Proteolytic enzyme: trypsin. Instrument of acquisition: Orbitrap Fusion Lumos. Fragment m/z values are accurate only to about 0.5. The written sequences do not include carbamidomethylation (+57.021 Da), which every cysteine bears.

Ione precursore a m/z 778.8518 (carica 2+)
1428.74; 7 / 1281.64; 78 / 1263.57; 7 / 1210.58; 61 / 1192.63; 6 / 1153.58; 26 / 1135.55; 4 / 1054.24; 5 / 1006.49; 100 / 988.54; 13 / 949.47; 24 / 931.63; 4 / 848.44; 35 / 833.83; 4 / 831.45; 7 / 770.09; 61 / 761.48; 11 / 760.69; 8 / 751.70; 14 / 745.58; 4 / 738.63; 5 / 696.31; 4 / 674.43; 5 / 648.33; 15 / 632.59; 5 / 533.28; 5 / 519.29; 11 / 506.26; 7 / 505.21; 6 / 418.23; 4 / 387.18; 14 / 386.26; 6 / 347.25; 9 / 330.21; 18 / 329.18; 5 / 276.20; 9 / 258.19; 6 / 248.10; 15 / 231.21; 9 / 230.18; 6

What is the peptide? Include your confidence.
QFAGFGTAEETNER (confidence 0.99)

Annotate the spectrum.
418.23 -> y3, 519.29 -> y4, 648.33 -> y5, 848.44 -> y7, 949.47 -> y8, 1006.49 -> y9, 1153.58 -> y10, 1210.58 -> y11, 1281.64 -> y12, 1428.74 -> y13, 276.20 -> b2, 347.25 -> b3, 831.45 -> y7-NH3, 988.54 -> y9-H2O, 1135.55 -> y10-H2O, 1192.63 -> y11-H2O, 1263.57 -> y12-H2O, 258.19 -> b2-H2O, 329.18 -> b3-H2O, 330.21 -> b3-NH3, 386.26 -> b4-H2O, 387.18 -> b4-NH3, 533.28 -> b5-H2O, 248.10 -> a2, 770.09 -> parent-H2O++

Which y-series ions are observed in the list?
y3, y4, y5, y7, y8, y9, y10, y11, y12 and y13.

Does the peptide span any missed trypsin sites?
It has none.

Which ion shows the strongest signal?
You are looking at y9 at m/z 1006.49, which corresponds to the last 9 residues (GTAEETNER), charge 1+.

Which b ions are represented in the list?
b2 and b3.